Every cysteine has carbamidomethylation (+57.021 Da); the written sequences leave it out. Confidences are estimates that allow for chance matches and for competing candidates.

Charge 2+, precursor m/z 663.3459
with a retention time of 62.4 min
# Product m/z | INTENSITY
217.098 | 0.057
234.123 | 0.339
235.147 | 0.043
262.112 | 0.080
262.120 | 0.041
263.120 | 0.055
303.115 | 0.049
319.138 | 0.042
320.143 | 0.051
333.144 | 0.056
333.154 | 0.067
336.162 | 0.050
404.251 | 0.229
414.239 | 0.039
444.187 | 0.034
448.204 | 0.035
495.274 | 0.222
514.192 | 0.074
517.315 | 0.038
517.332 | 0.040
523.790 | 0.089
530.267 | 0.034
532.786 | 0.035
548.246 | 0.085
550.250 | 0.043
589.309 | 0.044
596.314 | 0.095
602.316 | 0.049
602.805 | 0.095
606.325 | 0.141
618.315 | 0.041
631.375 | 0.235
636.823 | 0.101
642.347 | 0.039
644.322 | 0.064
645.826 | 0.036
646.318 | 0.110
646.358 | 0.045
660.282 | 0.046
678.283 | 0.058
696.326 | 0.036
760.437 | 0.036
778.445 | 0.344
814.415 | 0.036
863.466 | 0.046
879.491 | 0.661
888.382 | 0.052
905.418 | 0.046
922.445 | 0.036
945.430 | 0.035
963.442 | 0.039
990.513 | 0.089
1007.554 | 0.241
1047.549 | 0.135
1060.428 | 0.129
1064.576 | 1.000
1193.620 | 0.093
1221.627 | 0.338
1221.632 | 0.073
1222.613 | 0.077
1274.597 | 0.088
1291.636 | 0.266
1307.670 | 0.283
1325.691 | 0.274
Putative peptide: NFGQTFNIGISK (confident, 99%)
Theoretical neutral mass: 1324.6776 Da
Precursor mass error: -0.2 ppm
Explained intensity: 60%
Bonds covered: 8 of 11
Cleavage: one end was not made by the enzyme
Stretches of unproven order: G9-K12
Annotation:
- 234.123: a2
- 262.120: b2
- 319.138: b3
- 333.154: internal FGQ
- 404.251: y4
- 495.274: y9-H2O(2+)
- 517.332: y5
- 523.790: y10-H2O(2+)
- 532.786: y10(2+)
- 548.246: b5
- 606.325: y11(2+)
- 631.375: y6
- 678.283: b6-NH3
- 760.437: y7-H2O
- 778.445: y7
- 879.491: y8
- 905.418: b8-NH3
- 922.445: b8
- 990.513: y9-NH3
- 1007.554: y9
- 1047.549: y10-NH3
- 1064.576: y10
- 1193.620: y11-H2O
- 1325.691: precursor

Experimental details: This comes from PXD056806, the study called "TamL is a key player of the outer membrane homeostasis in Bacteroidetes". Sampled organism(s): Flavobacterium johnsoniae. Sample conditions: medium: CYE medium. Digestion enzyme: trypsin. The mass spectrometer used for acquisition was timsTOF Pro.